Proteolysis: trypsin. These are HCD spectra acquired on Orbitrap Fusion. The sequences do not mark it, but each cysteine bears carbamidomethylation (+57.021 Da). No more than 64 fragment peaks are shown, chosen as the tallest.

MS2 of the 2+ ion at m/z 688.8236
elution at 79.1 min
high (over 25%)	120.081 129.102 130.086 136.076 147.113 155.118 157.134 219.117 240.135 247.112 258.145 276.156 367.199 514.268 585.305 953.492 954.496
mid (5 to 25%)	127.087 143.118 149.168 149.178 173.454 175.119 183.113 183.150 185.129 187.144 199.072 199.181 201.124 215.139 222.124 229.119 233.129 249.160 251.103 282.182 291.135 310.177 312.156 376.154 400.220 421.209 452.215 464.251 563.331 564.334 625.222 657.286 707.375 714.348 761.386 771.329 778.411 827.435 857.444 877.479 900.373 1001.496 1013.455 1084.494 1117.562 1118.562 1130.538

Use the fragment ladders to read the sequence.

The precursor ion at m/z 688.8236 carries charge 2+, so its neutral mass is 1375.633 Da.

We read the y series from the C-terminus, starting from water plus a proton (19.018):
y1 147.113: +128.095 = K
y2 310.177: +163.064 = Y
y3 367.199: +57.022 = G
y4 514.268: +147.069 = F
y5 585.305: +71.037 = A
y6 714.348: +129.043 = E
y7 827.435: +113.087 = L/I
y9 1001.496: +174.061 = possibly S + S
y10 1130.538: +129.042 = E
Remaining mass between the last y ion and MH+: 246.10 = possibly M(+15.99) + V (order not shown)

The b ladder begins at 1.007 (a proton) and is read from the N-terminus:
b2 247.112: +246.105 = possibly M(+15.99) + V (order not shown)
b3 376.154: +129.042 = E

What the steps support is {246.105}E{174.061}LEAFGYK; they leave the rest open. L = Leu or Ile.

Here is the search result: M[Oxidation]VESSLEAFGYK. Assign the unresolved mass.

M[Oxidation]V weighs 246.104, for the gap of 246.105.
SS weighs 174.064, for the gap of 174.061.
Calculated mass 1375.633 Da; observed 1375.633 Da.

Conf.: very high
Marked peaks:
- 147.113: y1 +K
- 310.177: y2 +Y
- 367.199: y3 +G
- 514.268: y4 +F
- 585.305: y5 +A
- 714.348: y6 +E
- 827.435: y7 +L
- 1001.496: y9 +SS
- 1130.538: y10 +E
- 247.112: b2 +M[Oxidation]V
- 376.154: b3 +E
- 129.102: y1-H2O
- 130.086: y1-NH3
- 183.113: b2-CH4SO
- 312.156: b3-CH4SO
- 219.117: a2
- 120.081: imm F
- 136.076: imm Y